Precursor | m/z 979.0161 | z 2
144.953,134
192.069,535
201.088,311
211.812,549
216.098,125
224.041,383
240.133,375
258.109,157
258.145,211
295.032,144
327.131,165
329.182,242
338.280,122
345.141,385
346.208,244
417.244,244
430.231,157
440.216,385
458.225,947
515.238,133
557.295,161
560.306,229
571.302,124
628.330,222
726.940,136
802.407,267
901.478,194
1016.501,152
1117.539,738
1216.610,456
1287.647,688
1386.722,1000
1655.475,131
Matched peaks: y3 +AQK (346.208), y4 +A (417.244), y5 +E(+14.02) (560.306), y7 +NQ (802.407), y8 +V (901.478), y9 +D (1016.501), y10 +T (1117.539), y11 +V (1216.610), y12 +A (1287.647), y13 +V (1386.722), b3 +LSG (258.145), b4 +A (329.182), b5 +E (458.225), b6 +I (571.302), b3-H2O (240.133), b5-H2O (440.216), a5 (430.231), int AE (201.088), int SGA (216.098), int GAE (258.109), int SGAE (345.141)
Hits:
1) LSGAEIVAVTDVNQE(+14.02)AAQK [probable]
Modified residues: methylation on E15 | Chemical formula: C83H141N23O31 | Matched intensity: 73% | Taxon: Bacillus subtilis | Observed mass: 1956.018 Da | Stretches of unproven order: L1-G3, N13-Q14, A17-K19

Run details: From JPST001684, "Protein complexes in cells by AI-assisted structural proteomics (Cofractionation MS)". Derived from Bacillus subtilis subsp. subtilis str. 168. Recorded for this sample: strain: 168. Proteins were proteolysed with trypsin. Tandem mass spectra were obtained on Q Exactive.